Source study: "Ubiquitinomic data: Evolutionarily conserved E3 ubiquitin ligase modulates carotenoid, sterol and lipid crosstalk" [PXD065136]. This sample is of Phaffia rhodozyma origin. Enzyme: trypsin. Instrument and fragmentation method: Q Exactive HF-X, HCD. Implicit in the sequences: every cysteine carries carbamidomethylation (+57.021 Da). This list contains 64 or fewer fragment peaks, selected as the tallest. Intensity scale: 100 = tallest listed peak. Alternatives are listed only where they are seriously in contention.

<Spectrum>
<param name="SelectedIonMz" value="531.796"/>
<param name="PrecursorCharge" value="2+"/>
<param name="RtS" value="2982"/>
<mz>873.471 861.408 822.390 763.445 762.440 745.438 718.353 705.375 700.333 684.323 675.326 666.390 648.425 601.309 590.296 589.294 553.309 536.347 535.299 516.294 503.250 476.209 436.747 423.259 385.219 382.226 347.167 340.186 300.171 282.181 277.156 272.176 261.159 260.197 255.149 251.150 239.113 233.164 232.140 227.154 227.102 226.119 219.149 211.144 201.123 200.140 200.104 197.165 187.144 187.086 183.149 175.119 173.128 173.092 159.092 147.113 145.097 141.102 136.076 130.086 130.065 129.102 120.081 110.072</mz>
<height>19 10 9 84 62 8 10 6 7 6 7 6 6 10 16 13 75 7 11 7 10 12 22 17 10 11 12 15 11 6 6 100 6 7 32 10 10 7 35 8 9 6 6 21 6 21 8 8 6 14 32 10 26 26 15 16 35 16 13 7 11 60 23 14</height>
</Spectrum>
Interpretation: TAQPEIYLK
Confidence in the match: firm
Also possible: none in contention
Modifications: none; Molecular formula: C49H79N11O15; Cleavages seen: 6 of 8; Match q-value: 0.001; Taxon: Phaffia rhodozyma
Labelled peaks:
129.102,y1-H2O
130.086,y1-NH3
136.076,immonium Y
145.097,a2
147.113,y1
173.092,b2
260.197,y2
340.186,int. PEI
423.259,y3
436.747,y7-H2O 2+
503.250,int. PEIY
536.347,y4
762.440,y6
873.471,y7-NH3